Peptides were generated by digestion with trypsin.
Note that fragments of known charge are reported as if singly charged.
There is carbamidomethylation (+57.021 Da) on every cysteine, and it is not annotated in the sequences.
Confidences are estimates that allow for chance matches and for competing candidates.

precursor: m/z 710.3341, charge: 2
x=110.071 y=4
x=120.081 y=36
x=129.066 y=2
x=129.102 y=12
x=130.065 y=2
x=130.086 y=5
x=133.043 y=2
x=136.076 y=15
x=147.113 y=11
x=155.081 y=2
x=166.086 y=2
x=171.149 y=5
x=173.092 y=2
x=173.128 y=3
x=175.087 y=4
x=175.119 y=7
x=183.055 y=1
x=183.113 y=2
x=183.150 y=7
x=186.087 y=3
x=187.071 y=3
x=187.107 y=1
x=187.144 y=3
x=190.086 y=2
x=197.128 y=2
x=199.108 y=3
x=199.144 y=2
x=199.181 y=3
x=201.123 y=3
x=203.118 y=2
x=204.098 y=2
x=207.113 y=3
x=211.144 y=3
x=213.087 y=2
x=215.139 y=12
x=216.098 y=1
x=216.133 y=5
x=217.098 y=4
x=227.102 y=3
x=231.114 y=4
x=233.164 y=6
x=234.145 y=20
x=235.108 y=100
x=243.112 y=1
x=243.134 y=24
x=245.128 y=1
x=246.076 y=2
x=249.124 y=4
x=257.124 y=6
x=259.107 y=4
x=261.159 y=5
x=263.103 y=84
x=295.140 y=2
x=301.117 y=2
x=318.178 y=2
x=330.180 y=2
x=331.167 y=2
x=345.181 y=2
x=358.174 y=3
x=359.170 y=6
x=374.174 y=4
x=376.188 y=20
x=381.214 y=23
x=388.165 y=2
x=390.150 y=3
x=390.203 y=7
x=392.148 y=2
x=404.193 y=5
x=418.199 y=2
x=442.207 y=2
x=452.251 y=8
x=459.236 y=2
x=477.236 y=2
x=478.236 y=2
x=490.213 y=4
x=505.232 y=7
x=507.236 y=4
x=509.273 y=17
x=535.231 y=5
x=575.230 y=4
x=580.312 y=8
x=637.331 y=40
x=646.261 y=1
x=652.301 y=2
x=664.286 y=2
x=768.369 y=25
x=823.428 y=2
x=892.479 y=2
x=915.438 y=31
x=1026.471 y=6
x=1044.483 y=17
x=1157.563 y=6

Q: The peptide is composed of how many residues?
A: 13 amino acid residues.

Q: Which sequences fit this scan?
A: DFLEFMGAGAFSK - 0.99

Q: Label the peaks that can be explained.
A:
m/z 147.113: y1
m/z 234.145: y2
m/z 381.214: y3
m/z 452.251: y4
m/z 509.273: y5
m/z 580.312: y6
m/z 637.331: y7
m/z 768.369: y8
m/z 915.438: y9
m/z 1044.483: y10
m/z 1157.563: y11
m/z 263.103: b2
m/z 376.188: b3
m/z 505.232: b4
m/z 652.301: b5
m/z 129.102: y1-H2O
m/z 130.086: y1-NH3
m/z 216.133: y2-H2O
m/z 1026.471: y10-H2O
m/z 358.174: b3-H2O
m/z 235.108: a2
m/z 477.236: a4
m/z 129.066: GA internal
m/z 186.087: GAG internal
m/z 215.139: LE-CO internal
m/z 233.164: FL-CO internal
m/z 243.134: LE internal
m/z 257.124: GAGA internal
m/z 261.159: FL internal
m/z 390.203: FLE internal
m/z 120.081: immonium F

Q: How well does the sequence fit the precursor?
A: We calculate m/z 710.3343, so the error is -0.3 ppm.

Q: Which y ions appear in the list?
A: y1, y2, y3, y4, y5, y6, y7, y8, y9, y10 and y11.